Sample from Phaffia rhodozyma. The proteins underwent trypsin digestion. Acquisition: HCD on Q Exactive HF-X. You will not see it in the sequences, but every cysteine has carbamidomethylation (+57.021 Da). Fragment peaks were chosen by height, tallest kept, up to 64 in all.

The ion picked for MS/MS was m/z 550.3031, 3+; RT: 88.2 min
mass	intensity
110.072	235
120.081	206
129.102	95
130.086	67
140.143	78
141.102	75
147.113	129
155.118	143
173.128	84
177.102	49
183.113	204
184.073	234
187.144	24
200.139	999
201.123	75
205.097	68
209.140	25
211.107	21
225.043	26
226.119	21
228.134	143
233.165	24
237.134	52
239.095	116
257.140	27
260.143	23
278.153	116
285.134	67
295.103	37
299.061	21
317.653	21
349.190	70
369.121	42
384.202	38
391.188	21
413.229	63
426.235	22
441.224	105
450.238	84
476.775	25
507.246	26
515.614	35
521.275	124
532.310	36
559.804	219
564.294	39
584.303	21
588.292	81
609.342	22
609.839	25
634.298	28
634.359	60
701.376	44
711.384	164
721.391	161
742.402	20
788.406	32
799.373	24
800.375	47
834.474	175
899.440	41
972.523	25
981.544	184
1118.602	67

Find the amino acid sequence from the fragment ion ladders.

A neutral mass of 1647.887 Da follows from the precursor at m/z 550.3031 with charge 3+.

The y ions, taken from the C-terminus, build up from water plus a proton (19.018):
y1 147.113: +128.095 = K
y2 278.153: +131.040 = M
y3 349.190: +71.037 = A
y4 450.238: +101.048 = T
y5 521.275: +71.037 = A
y6 634.359: +113.084 = L/I
y7 721.391: +87.032 = S
y8 834.474: +113.083 = L/I
y9 981.544: +147.070 = F
y10 1118.602: +137.058 = H
Difference between MH+ and the last y ion: 530.29 = a gap, left open

These steps get as far as [530.29 Da]HFLSLATAMK, leaving the gaps open. Read L as L or I.

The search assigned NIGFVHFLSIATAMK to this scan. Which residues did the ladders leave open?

Gap 530.29 -> NIGFV (530.285)
Calculated mass 1647.881 Da; observed 1647.887 Da.

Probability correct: 99%
Peaks accounted for:
- 110.072: immonium H
- 120.081: immonium F
- 129.102: y(1)-H2O
- 130.086: y(1)-NH3
- 147.113: y(1)
- 173.128: int LS-CO
- 177.102: int GF-CO
- 183.113: int LS-H2O
- 200.139: a(2)
- 201.123: int LS
- 205.097: int GF
- 209.140: int VH-CO
- 211.107: b(2)-NH3
- 228.134: b(2)
- 237.134: int VH
- 257.140: int HF-CO
- 260.143: y(2)-H2O
- 278.153: y(2)
- 285.134: int HF
- 349.190: y(3)
- 384.202: int FVH
- 441.224: int GFVH
- 450.238: y(4)
- 521.275: y(5)
- 559.804: y(10)++
- 609.342: y(11)++
- 609.839: y(11)++ isotope
- 634.359: y(6)
- 711.384: y(13)++
- 721.391: y(7)
- 834.474: y(8)
- 981.544: y(9)
- 1118.602: y(10)